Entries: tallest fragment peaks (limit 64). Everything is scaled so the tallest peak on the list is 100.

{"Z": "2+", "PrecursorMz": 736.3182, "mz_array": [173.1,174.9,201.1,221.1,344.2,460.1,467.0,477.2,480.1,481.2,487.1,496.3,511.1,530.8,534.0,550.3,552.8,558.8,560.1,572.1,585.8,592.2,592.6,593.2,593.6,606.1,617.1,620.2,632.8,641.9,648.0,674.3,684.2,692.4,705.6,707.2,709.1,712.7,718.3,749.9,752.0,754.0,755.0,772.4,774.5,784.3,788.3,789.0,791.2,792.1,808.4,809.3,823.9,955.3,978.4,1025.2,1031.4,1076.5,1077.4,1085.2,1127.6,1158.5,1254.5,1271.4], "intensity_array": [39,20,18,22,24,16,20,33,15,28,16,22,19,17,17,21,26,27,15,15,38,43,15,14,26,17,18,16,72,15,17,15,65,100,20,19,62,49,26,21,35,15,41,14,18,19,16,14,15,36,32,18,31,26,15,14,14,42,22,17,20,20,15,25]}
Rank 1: SIDSNFTDDGGTSR
Confidence: 99%
Could also be: none
Modifications: none
Elemental formula: C58H90N18O27
Monoisotopic mass: 1470.6223 Da
Precursor error: -0.3 ppm
Matched intensity: 16%
Cleavages seen: 6 of 13
Order not fixed by the main ion series: S1-I2, D3-N5, G10-R14
Ions assigned:
173.1	a2
201.1	b2
477.2	y5
592.2	y6
707.2	y7
808.4	y8
809.3	y8 M+1
955.3	y9
978.4	b9-NH3
1271.4	y12

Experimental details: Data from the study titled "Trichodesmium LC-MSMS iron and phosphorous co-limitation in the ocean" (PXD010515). The sample derives from Trichodesmium erythraeum IMS101. Sample details: strain: IMS101. Digestion protease: trypsin. Note that the instrument was Orbitrap Fusion. Fragment tolerance: 0.5 m/z.